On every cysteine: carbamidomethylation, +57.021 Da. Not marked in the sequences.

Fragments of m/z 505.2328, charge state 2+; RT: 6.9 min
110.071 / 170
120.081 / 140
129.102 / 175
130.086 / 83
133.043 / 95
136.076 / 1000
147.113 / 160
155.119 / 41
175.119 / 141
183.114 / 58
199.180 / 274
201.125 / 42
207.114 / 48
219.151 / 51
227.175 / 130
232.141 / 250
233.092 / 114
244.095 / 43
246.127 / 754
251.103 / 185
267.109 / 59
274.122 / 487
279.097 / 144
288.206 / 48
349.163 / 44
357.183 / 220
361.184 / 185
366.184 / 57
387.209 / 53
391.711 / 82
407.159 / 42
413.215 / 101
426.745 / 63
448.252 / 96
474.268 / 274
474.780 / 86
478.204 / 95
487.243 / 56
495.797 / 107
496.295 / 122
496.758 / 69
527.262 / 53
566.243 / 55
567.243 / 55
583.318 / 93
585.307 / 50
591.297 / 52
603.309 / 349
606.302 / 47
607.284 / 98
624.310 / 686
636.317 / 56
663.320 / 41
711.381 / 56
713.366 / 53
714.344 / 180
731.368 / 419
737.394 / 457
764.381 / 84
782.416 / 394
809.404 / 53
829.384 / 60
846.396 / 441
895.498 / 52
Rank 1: YDQELEGR
ID confidence: near certain
Modified residues: none | Chemical formula: C42H64N12O17 | Matched intensity: 38% | Backbone bonds with an ion: 7 of 7 | Order not fixed by the main ion series: none
Assigned peaks:
m/z 136.08: immonium Y
m/z 175.12: y1
m/z 232.14: y2
m/z 251.10: a2
m/z 279.10: b2
m/z 357.18: y6-H2O(2+)
m/z 361.18: y3
m/z 366.18: y6(2+)
m/z 407.16: b3
m/z 474.27: y4
m/z 603.31: y5
m/z 714.34: y6-NH3
m/z 731.37: y6
m/z 846.40: y7

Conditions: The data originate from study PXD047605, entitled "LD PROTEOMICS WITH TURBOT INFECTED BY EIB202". The sample under study is from Scophthalmus maximus. Sample details: material: liver lipid droplets; time: 48 hours post-injection; treatment: PBS injection (control). Protein digestion was performed with trypsin. Instrument: Q Exactive HF, HCD.